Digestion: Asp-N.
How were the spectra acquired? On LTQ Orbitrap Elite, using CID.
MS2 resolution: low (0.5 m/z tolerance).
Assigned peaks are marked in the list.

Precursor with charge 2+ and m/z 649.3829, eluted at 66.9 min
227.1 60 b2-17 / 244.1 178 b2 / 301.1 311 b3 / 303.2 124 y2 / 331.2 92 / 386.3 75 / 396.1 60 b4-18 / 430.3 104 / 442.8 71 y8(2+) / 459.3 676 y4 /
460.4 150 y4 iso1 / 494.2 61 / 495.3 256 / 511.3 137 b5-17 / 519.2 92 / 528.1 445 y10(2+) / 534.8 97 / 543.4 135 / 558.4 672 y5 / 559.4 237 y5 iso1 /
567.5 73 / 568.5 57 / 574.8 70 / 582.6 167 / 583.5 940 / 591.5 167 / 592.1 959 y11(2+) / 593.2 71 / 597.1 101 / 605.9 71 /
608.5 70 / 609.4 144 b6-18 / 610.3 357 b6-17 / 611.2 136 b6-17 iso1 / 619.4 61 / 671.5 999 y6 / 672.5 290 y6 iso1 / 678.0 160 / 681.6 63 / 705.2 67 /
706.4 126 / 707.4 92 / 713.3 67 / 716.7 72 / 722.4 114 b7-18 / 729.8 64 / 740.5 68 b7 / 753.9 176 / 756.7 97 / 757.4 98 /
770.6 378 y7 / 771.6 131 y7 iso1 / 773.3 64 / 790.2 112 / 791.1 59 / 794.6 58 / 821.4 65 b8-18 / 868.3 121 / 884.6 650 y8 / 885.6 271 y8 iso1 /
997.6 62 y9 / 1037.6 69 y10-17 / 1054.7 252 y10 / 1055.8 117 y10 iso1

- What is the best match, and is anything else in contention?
  DQGLNVIVGVRK
Confidence: 0.99

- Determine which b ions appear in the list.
  b2, b3 and b7.